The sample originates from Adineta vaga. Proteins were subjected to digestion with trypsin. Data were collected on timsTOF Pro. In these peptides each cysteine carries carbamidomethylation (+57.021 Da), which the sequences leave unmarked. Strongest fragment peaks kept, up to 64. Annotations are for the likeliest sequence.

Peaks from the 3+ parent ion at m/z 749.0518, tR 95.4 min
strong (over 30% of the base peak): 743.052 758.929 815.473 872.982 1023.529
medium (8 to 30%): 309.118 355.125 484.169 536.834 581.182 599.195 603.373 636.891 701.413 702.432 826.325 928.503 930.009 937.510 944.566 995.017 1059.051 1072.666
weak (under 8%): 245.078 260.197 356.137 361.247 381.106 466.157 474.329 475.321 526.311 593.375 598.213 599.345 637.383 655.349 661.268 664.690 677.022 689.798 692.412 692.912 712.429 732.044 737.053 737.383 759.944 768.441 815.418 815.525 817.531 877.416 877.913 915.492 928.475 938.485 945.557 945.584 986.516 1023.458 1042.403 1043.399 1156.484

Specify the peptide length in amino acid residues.
It contains 20 residues.

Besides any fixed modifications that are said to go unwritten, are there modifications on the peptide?
No, there is none to report.

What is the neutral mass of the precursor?
It comes to 2244.134 Da, via (m/z − 1.00728) × 3.

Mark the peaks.
260.197 y2, 361.247 y3, 474.329 y4, 603.373 y5, 702.432 y6, 815.525 y7, 944.566 y8, 1072.666 y9, 536.834 y9 2+, 593.375 y10 2+, 636.891 y11 2+, 701.413 y12 2+, 758.929 y13 2+, 815.473 y14 2+, 872.982 y15 2+, 937.510 y16 2+, 995.017 y17 2+, 1023.529 y18 2+, 1059.051 y19 2+, 692.412 y12-H2O 2+, 928.503 y16-H2O 2+, 986.516 y17-NH3 2+, 355.125 b4-NH3, 484.169 b5-NH3, 598.213 b6-H2O, 599.195 b6-NH3, 826.325 b8-H2O, 1042.403 b10-H2O, 877.416 b16-H2O 2+, 877.913 b16-NH3 2+, 743.052 parent-H2O 3+, 245.078 internal DE, 1043.399 b10-H2O isotope

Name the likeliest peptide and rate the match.
- QAGDEDLDESIKELVEITLK (firm, 99%)

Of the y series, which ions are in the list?
y2, y3, y4, y5, y6, y7, y8, y9, y10, y11, y12, y13, y14, y15, y16, y17, y18 and y19.